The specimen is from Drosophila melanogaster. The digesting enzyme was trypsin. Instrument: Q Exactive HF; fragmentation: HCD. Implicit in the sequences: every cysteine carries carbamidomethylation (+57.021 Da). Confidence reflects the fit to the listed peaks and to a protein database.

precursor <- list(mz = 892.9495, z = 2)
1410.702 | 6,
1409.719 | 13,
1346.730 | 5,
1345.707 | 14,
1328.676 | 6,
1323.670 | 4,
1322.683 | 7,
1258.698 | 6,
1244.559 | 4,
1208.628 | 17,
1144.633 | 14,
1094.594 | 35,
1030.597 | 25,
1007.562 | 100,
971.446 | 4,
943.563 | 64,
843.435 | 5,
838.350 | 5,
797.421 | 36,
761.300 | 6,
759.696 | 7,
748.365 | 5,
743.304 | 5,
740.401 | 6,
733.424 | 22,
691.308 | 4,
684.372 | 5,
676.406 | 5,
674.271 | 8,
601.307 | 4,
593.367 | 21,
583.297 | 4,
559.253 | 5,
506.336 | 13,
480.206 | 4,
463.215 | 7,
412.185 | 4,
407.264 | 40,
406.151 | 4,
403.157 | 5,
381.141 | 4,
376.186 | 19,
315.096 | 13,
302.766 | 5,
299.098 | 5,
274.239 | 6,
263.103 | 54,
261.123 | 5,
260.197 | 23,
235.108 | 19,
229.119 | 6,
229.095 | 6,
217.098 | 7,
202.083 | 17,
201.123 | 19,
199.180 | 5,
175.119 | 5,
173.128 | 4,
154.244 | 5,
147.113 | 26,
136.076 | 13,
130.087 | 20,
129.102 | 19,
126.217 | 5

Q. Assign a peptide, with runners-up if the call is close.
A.
1) FDLSNNSPLGM(ox)SVFLK (confidence 0.99)

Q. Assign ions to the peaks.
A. y_9 (1007.562); y_9-CH4SO (943.563); b_2 (263.103); y_3 (407.264); y_7 (797.421); y_10 (1094.594); y_1 (147.113); y_10-CH4SO (1030.597); y_2 (260.197); y_7-CH4SO (733.424); y_5 (593.367); y_1-NH3 (130.087); int. LS (201.123); b_3 (376.186); a_2 (235.108); y_1-H2O (129.102); int. SN (202.083); y_11 (1208.628); y_13-CH4SO (1345.707); y_11-CH4SO (1144.633); y_4 (506.336); y_13 (1409.719); b_6-NH3 (674.271); y_12 (1322.683); b_4 (463.215); int. NN (229.095); y_6 (740.401); b_7-NH3 (761.300); int. DL (229.119); b_5-H2O (559.253); int. SNNS (403.157); y_6-CH4SO (676.406); b_6 (691.308); b_9-NH3 (971.446); int. LS-CO (173.128)

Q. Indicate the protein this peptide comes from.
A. Fatty acid synthase (FASN1, B7Z001), residues 1801 to 1816.